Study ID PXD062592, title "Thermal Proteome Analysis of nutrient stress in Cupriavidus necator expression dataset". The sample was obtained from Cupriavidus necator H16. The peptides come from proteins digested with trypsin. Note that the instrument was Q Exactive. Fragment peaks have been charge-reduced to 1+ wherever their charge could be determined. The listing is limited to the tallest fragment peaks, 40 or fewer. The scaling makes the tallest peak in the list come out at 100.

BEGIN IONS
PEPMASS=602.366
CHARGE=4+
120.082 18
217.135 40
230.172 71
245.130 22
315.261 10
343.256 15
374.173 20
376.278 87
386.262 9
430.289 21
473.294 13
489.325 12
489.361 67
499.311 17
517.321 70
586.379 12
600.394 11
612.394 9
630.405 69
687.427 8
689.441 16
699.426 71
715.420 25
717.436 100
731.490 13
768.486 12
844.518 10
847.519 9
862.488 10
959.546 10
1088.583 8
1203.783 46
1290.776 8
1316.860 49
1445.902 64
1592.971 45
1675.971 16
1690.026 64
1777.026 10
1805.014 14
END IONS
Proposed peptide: [TMT6plex]-LSSLSPFELK[TMT6plex]DELIK[TMT6plex] [confident, 99%]
Mods: a TMT 6/10/11-plex tag on the N-terminus, a TMT 6/10/11-plex tag on K10 and a TMT 6/10/11-plex tag on K15 | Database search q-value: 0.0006 | Source protein: Aminotransferase (asdA, Q0K7D7) | Protein's organism: Cupriavidus necator | Stretches of unproven order: K10-D11
Ion assignments: 120.082 is immonium F, 217.135 is PF-CO internal, 230.172 is intact tag, 245.130 is PF internal, 315.261 is a1, 343.256 is b1, 374.173 is PFE internal, 376.278 is y1, 430.289 is b2, 473.294 is y12(4+), 489.325 is a3, 489.361 is y2, 499.311 is b3-H2O, 517.321 is b3, 586.379 is LK[TMT6plex]D internal, 600.394 is ELK[TMT6plex] internal, 612.394 is b4-H2O, 630.405 is b4, 689.441 is a5, 699.426 is b5-H2O, 715.420 is ELK[TMT6plex]D internal, 717.436 is b5, 731.490 is y4, 844.518 is PFELK[TMT6plex] internal, 959.546 is b13(2+), 1203.783 is y6, 1316.860 is y7, 1445.902 is y8, 1592.971 is y9, 1675.971 is b11, 1690.026 is y10, 1777.026 is a12, 1805.014 is b12